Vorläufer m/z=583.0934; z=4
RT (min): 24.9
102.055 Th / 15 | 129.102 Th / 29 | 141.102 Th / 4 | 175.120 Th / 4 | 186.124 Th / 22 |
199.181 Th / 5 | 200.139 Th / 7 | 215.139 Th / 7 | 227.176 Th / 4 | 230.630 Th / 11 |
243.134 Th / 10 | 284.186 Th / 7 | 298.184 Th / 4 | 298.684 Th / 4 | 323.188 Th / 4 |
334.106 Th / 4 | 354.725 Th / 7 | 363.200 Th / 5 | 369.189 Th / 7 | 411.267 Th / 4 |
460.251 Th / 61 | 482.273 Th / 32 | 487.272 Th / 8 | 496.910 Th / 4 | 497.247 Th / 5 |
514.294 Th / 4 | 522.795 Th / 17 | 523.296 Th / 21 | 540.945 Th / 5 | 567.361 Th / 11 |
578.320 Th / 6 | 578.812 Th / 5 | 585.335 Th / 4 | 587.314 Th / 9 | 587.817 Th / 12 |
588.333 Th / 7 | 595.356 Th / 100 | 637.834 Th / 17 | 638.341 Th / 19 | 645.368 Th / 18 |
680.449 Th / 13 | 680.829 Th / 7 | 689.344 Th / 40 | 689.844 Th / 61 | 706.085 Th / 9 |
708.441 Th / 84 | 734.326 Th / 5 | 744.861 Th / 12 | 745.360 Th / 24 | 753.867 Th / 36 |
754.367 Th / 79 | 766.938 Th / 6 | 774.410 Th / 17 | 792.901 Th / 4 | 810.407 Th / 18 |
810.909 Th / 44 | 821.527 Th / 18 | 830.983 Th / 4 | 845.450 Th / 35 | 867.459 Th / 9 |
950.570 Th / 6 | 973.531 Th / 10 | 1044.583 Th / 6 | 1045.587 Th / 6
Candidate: NVVIDKKFGSPLITKDGVTVAK - low, 60%
Measured neutral mass: 2328.344 Da
Labelled peaks:
| m/z | ion |
|---|---|
| 766.938 | y15^2 |
| 830.983 | y16^2 |
| 706.085 | y20^3 |
| 129.102 | y1-18 |
| 200.139 | y2-18 |
| 523.296 | b5-18 |
| 186.124 | a2 |
Likely also present: PRDIIILECTEAKAEGKPTSR [z=4] - y1 175.120, y3 363.200, b3 369.189, y4 460.251, b4 482.273, b5 595.356, y6 645.368, b6 708.441, y7 774.410, b7 821.527, y8 845.450, b8 950.570, y10 1044.583

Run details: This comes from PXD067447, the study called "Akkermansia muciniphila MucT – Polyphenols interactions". Sample origin: Akkermansia muciniphila ATCC BAA-835. The sample: strain: MucT (ATCC BAA-835); material: cells; medium: basal medium; treatment: vehicle control; time: 21 h. Enzyme: trypsin. These are HCD spectra acquired on Orbitrap Exploris 480.